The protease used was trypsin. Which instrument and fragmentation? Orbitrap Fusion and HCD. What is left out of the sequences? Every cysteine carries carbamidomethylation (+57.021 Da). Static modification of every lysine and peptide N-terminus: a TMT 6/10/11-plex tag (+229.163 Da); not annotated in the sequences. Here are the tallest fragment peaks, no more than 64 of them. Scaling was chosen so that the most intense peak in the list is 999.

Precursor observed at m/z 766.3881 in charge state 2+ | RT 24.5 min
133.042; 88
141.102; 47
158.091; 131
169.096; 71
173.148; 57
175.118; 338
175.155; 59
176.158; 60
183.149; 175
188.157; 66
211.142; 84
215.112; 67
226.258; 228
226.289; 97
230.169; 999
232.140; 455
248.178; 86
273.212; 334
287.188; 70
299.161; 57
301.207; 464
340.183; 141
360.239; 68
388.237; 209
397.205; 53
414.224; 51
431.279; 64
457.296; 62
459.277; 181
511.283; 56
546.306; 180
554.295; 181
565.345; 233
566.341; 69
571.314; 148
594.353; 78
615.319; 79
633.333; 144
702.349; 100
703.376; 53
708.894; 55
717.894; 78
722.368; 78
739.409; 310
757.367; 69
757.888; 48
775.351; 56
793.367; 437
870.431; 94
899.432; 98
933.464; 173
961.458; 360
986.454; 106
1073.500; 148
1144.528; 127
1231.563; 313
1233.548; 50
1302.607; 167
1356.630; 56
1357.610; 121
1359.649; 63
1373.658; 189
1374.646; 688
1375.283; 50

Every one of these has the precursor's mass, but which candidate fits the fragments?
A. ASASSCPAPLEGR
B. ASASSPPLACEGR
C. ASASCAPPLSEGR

A, i.e. ASASSCPAPLEGR.

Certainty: 99%
Peaks accounted for:
| m/z | ion |
|---|---|
| 230.17 | tag ion |
| 301.21 | b1 |
| 232.14 | y2 |
| 793.37 | b6 |
| 961.46 | b8 |
| 175.12 | y1 |
| 273.21 | a1 |
| 1231.56 | y12 |
| 739.41 | y7 |
| 388.24 | b2 |
| 459.28 | b3 |
| 554.30 | y5-NH3 |
| 546.31 | b4 |
| 183.15 | int. PL-CO |
| 933.46 | a8 |
| 1073.50 | y10 |
| 571.31 | y5 |
| 633.33 | b5 |
| 340.18 | int. PLE |
| 158.09 | y1-NH3 |
| 1144.53 | y11 |
| 986.45 | y9 |
| 899.43 | y8 |
| 133.04 | immonium C(cam) |
| 211.14 | int. PL |
| 615.32 | b5-H2O |
| 169.10 | int. PA |
| 360.24 | a2 |
| 215.11 | y2-NH3 |
| 431.28 | a3 |
| 775.35 | b6-H2O |
| 397.21 | int. PLEG |
| 757.89 | precursor-NH3 2+ |
| 141.10 | int. PA-CO |